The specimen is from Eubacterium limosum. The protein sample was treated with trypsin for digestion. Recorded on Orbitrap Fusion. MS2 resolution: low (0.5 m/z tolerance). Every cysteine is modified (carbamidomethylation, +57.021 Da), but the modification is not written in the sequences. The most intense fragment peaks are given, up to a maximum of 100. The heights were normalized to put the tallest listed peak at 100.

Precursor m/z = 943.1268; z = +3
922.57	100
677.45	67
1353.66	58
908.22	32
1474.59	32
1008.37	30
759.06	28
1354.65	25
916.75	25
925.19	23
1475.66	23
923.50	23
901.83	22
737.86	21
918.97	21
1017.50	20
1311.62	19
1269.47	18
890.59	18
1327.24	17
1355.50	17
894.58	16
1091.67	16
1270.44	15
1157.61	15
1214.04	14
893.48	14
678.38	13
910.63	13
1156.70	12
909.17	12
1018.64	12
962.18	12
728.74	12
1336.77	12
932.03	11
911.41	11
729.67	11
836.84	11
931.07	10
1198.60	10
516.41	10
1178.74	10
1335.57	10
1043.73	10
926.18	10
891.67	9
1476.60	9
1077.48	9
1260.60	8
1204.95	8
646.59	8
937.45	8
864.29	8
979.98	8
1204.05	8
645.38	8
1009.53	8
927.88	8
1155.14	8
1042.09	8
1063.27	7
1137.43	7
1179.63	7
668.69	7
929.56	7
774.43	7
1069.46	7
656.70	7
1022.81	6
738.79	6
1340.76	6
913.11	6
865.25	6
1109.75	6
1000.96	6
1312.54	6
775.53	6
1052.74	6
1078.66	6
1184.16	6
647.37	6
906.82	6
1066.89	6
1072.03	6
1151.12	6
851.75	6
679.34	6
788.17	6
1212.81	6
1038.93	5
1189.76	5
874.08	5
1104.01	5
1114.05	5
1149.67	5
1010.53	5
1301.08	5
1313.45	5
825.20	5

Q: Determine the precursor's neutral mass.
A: Result 2826.359 Da; calc: (m/z − 1.00728) × 3.

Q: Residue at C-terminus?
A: It is arginine (R).

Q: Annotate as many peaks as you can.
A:
y4: 516.41
y5: 645.38
y6: 774.43
y8: 1008.37
y11: 1353.66
y11++: 677.45
y12++: 759.06
b11: 1311.62
b12: 1474.59
b12++: 737.86
b14++: 836.84
b15++: 910.63
b19++: 1156.70
b21++: 1269.47
b22++: 1327.24
y8 isotope: 1009.53
b11 isotope: 1312.54
y11 isotope: 1354.65
b12 isotope: 1475.66

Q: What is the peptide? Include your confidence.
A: YQISHVTVYGYYPTFAYEEILDR
Estimated confidence: 99%